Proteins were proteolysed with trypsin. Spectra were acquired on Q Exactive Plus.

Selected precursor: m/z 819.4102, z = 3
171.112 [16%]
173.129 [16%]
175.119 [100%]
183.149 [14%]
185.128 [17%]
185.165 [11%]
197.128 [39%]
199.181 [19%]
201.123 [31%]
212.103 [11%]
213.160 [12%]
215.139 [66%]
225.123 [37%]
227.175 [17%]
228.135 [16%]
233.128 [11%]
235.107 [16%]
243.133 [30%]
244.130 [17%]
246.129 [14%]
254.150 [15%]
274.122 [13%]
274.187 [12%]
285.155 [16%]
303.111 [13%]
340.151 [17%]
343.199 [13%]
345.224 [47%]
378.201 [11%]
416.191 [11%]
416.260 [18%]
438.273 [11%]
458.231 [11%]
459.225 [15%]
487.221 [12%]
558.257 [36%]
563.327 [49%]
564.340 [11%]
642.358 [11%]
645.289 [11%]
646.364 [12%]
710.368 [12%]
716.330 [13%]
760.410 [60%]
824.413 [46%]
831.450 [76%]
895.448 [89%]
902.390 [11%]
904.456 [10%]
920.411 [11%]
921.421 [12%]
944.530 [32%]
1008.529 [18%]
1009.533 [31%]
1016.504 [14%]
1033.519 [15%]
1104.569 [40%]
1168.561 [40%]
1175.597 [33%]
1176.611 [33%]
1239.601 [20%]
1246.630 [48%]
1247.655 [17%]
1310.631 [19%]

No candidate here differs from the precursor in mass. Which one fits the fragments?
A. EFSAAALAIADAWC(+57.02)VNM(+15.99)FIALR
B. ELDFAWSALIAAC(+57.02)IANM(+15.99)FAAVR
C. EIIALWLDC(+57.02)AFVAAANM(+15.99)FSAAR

Candidate B: ELDFAWSALIAAC(+57.02)IANM(+15.99)FAAVR. The b and y ions that match come to 1 for A, 15 for B and 2 for C.

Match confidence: confident, 99%
Peaks accounted for:
175.119 → y1
895.448 → y8
831.450 → y8-CH4SO
215.139 → a2
760.410 → y7-CH4SO
563.327 → y5
1246.630 → y12-CH4SO
345.224 → y3
824.413 → y7
1104.569 → y10-CH4SO
1168.561 → y10
225.123 → b2-H2O
558.257 → b5-H2O
1175.597 → y11-CH4SO
944.530 → y9-CH4SO
243.133 → b2
1239.601 → y11
199.181 → internal LI-CO
1310.631 → y12
416.260 → y4
1008.529 → y9
185.128 → internal AL
340.151 → b3-H2O
227.175 → internal LI
171.112 → internal AV
1033.519 → b9
246.129 → internal C(+57.02)I-CO
274.122 → internal C(+57.02)I
303.111 → internal AAC(+57.02)
921.421 → b8 iso1
710.368 → y6
274.187 → y2
646.364 → y6-CH4SO
487.221 → b4-H2O
416.191 → internal AWSA
920.411 → b8
902.390 → b8-H2O